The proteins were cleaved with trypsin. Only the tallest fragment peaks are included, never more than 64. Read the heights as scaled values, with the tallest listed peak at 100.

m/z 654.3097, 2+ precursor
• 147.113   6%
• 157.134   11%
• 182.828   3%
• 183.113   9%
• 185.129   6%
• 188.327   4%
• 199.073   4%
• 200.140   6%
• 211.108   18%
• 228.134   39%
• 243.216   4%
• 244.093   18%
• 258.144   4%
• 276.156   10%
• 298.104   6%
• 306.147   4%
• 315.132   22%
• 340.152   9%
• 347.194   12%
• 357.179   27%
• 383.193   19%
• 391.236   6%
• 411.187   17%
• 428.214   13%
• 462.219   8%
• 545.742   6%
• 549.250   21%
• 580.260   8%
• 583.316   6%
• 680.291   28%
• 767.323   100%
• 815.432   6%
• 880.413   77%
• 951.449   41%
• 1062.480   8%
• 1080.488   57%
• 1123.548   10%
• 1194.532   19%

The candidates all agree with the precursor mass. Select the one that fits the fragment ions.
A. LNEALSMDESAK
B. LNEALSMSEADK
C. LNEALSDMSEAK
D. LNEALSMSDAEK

LNEALSMSDAEK, choice D. A count of matched b and y ions gives 11 for A, 12 for B, 11 for C and 14 for D.

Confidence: 0.99
Peak assignments: 147.11 (y1), 157.13 (int AL-CO), 185.13 (int AL), 200.14 (a2), 211.11 (b2-NH3), 228.13 (b2), 244.09 (int NE), 258.14 (y2-H2O), 276.16 (y2), 315.13 (int NEA), 340.15 (b3-NH3), 347.19 (y3), 357.18 (b3), 411.19 (b4-NH3), 428.21 (b4), 462.22 (y4), 549.25 (y5), 680.29 (y6), 767.32 (y7), 880.41 (y8), 951.45 (y9), 1062.48 (y10-H2O), 1080.49 (y10), 1194.53 (y11)